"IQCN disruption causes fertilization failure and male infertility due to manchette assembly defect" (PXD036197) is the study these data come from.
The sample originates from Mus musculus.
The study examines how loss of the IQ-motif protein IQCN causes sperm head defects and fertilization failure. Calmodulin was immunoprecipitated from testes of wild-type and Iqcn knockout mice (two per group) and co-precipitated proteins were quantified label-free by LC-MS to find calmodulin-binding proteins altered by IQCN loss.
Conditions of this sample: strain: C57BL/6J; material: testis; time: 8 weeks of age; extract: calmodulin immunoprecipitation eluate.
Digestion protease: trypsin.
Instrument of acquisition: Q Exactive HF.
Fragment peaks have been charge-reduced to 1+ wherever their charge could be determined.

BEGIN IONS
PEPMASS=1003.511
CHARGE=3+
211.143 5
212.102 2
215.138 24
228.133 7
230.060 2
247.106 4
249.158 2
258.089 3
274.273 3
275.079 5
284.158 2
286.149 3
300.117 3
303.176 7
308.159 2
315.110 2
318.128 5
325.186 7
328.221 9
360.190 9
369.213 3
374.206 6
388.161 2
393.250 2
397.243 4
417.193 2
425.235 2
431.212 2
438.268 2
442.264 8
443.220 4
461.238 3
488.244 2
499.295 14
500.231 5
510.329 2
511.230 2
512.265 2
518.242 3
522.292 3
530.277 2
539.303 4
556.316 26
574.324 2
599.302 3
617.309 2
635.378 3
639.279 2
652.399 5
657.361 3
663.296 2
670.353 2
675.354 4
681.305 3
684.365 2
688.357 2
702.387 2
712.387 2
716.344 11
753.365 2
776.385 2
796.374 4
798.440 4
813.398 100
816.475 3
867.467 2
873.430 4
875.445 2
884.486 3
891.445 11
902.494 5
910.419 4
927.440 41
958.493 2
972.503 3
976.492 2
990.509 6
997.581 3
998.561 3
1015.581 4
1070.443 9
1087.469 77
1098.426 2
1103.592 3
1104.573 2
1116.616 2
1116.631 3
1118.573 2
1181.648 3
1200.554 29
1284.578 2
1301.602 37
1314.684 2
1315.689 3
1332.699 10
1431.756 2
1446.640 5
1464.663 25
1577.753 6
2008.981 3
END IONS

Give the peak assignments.
303.18 (y(2) +QR), 499.30 (y(4) +PV), 556.32 (y(5) +G), 716.34 (y(6) +C[Carbamidomethyl]), 813.40 (y(7) +P), 927.44 (y(8) +N), 1087.47 (y(9) +C[Carbamidomethyl]), 1200.55 (y(10) +I), 1301.60 (y(11) +T), 1464.66 (y(12) +Y), 1577.75 (y(13) +L), 215.14 (b(2) +TI), 328.22 (b(3) +L), 442.26 (b(4) +N), 652.40 (b(6) +PI), 902.49 (b(8) +YS), 1015.58 (b(9) +I), 1116.63 (b(10) +T), 1332.70 (b(12) +TD), 1431.76 (b(13) +V), 286.15 (y(2)-NH3), 796.37 (y(7)-NH3), 910.42 (y(8)-NH3), 1070.44 (y(9)-NH3), 1284.58 (y(11)-NH3), 425.24 (b(4)-NH3), 522.29 (b(5)-NH3), 635.38 (b(6)-NH3), 798.44 (b(7)-NH3), 884.49 (b(8)-H2O), 1314.68 (b(12)-H2O), 211.14 (internal PI), 212.10 (internal NP), 228.13 (internal LN), 258.09 (internal PC[Carbamidomethyl]), 275.08 (internal C[Carbamidomethyl]N), 300.12 (internal TTD-H2O), 315.11 (internal PC[Carbamidomethyl]G), 318.13 (internal TTD), 325.19 (internal LNP), 374.21 (internal PIY), 388.16 (internal IC[Carbamidomethyl]N), 417.19 (internal TTDV), 431.21 (internal ITTD), 438.27 (internal ILNP), 461.24 (internal PIYS), 488.24 (internal NPIY), 511.23 (internal PC[Carbamidomethyl]GPV), 574.32 (internal PIYSI), 1315.69 (b(12)-H2O isotope)

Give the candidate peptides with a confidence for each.
1. TILNPIYSITTDVLYTIC[Carbamidomethyl]NPC[Carbamidomethyl]GPVQR (99%)

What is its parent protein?
Heterogeneous nuclear ribonucleoprotein L (Hnrnpl, Q8R081), residues 195 to 220.